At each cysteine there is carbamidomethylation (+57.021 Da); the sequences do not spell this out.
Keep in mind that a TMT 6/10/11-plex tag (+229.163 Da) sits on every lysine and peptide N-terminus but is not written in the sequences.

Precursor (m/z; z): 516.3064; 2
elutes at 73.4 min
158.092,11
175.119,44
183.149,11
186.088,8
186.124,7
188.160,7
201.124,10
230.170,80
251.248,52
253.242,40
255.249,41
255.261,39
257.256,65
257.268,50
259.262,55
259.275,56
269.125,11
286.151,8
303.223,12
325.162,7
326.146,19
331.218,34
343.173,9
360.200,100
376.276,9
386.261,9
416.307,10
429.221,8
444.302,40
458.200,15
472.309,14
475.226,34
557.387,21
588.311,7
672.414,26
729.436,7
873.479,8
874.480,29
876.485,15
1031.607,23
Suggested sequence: TLLDGQR - 0.99
Molecular formula: C41[13C]4H79N12[15N]O14 | Calculated monoisotopic mass: 1030.5974 Da | Precursor error: +0.8 ppm | Intensity explained: 46% | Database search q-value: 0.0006 | Observed mass: 1030.598 Da | Stretches of unproven order: none
Peaks accounted for: [(158.092, "y1-NH3+"), (175.119, "y1+"), (230.170, "intact tag"), (286.151, "y2-NH3+"), (303.223, "a1+"), (331.218, "b1+"), (343.173, "y3-NH3+"), (360.200, "y3+"), (416.307, "a2+"), (444.302, "b2+"), (458.200, "y4-NH3+"), (475.226, "y4+"), (557.387, "b3+"), (588.311, "y5+"), (672.414, "b4+"), (729.436, "b5+"), (1031.607, "precursor+")]

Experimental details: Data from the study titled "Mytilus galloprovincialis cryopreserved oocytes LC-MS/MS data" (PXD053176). Species: Mytilus galloprovincialis. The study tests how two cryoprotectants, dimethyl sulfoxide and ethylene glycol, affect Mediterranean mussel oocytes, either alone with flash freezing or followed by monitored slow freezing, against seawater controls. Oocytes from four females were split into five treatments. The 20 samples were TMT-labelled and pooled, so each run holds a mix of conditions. Sample conditions: material: oocytes; multiplexed conditions: seawater control, DMSO 1.5 M, ethylene glycol 1.5 M, each cryoprotectant with flash freezing or monitored slow freezing; fraction: 4. Enzymatic digestion was performed using trypsin. Spectrometer: LTQ Orbitrap Elite.